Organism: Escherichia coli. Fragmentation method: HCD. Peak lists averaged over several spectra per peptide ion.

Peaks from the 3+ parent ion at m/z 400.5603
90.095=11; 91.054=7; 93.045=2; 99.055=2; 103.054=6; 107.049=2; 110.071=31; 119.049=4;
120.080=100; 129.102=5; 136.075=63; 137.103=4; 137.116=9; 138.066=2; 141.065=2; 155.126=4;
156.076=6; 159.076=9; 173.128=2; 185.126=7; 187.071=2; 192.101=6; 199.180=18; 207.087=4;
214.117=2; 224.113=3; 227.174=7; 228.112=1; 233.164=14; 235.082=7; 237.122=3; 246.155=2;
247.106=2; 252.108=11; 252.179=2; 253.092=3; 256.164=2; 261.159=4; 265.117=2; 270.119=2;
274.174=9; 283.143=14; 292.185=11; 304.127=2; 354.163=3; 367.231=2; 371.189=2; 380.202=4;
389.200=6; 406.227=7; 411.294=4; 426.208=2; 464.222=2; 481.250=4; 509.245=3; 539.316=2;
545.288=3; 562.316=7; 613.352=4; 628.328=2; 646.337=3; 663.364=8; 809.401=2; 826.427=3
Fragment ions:
- 110.071: immonium H
- 120.080: immonium F
- 136.075: immonium Y
- 137.116: y1-H2O
- 141.065: internal-TG-H2O
- 155.126: y1
- 159.076: internal-TG
- 199.180: a2
- 214.117: internal-VN
- 224.113: internal-NH-CO
- 227.174: b2
- 233.164: internal-LF-CO
- 237.122: internal-YT-CO
- 247.106: internal-YT-H2O
- 252.108: internal-NH
- 261.159: internal-LF
- 265.117: internal-YT
- 274.174: y2-H2O
- 292.185: y2
- 389.200: y3-NH3
- 406.227: y3
- 545.288: y5-NH3
- 562.316: y5
- 646.337: y6-NH3
- 663.364: y6
- 809.401: y7-NH3
- 826.427: y7
Peptide: ILFYTGVNHK[Label:13C(6)15N(2)] (almost certain)
Mods: a heavy SILAC label on K10
Share of listed intensity explained: 71%
From protein: Elongation factor G (fusA, P0A6M8)
Location: 30-39
Protein's organism: Escherichia coli